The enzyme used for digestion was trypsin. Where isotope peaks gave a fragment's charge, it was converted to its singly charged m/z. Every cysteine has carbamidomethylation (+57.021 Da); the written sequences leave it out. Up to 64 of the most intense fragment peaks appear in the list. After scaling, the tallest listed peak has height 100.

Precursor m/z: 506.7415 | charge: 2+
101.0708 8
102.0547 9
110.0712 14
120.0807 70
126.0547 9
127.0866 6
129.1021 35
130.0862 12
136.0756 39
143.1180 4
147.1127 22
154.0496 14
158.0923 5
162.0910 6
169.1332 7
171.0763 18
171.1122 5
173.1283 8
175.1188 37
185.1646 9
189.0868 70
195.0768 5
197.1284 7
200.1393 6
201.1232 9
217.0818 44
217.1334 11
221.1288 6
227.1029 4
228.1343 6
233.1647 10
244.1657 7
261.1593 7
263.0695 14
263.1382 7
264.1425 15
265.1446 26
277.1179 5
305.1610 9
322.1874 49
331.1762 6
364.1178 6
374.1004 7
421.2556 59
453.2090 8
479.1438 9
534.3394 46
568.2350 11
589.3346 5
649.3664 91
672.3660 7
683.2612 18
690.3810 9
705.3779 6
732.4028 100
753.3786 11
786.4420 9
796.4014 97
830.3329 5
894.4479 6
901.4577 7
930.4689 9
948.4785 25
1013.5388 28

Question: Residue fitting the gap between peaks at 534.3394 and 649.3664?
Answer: Gap: 115.0270 | Match: aspartate (D) | Residue mass: 115.0269

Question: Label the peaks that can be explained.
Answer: {"175.1188": "y1 +R", "322.1874": "y2 +F", "421.2556": "y3 +V", "534.3394": "y4 +L", "649.3664": "y5 +D", "796.4014": "y6 +M(ox)", "217.0818": "b2 +SE", "364.1178": "b3 +M(ox)", "479.1438": "b4 +D", "158.0923": "y1-NH3", "305.1610": "y2-NH3", "732.4028": "y6-CH4SO", "189.0868": "a2", "263.0695": "int. M(ox)D", "102.0547": "E immonium", "120.0807": "F immonium"}

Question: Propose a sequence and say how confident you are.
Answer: {"SEM(ox)DLVFR": "very high"}